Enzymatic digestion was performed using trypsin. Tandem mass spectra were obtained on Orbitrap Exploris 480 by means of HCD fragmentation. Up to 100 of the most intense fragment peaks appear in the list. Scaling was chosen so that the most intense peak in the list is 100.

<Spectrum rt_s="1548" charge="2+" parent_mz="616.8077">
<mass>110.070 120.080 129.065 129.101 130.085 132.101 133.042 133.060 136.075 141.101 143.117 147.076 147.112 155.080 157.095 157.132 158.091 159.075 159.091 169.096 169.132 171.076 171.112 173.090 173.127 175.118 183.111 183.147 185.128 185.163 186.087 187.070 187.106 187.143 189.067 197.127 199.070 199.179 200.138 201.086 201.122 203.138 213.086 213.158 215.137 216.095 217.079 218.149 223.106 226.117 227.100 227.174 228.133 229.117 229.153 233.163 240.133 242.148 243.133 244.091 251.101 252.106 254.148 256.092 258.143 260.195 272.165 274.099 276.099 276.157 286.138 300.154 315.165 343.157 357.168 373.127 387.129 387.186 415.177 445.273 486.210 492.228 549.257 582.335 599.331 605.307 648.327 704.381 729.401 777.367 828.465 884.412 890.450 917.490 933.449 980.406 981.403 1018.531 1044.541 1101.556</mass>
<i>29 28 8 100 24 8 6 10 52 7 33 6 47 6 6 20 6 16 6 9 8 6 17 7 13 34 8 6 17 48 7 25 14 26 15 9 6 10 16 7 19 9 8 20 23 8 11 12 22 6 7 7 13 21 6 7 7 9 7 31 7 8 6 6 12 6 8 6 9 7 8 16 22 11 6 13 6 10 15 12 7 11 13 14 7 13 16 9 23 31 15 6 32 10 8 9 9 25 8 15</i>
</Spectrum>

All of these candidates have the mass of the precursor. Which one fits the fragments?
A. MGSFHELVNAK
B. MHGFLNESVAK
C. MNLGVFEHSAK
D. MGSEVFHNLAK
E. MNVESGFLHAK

The answer is MGSEVFHNLAK, option D. b and y ion matches: 6 for A, 3 for B, 3 for C, 10 for D and 3 for E.

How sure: very high
Labelled peaks: 147.11 is y(1), 218.15 is y(2), 445.27 is y(4), 582.34 is y(5), 729.40 is y(6), 828.47 is y(7), 1044.54 is y(9), 1101.56 is y(10), 189.07 is b(2), 276.10 is b(3), 129.10 is y(1)-H2O, 130.09 is y(1)-NH3, 200.14 is y(2)-H2O, 201.12 is y(2)-NH3, 387.13 is b(4)-H2O, 110.07 is immonium H, 120.08 is immonium F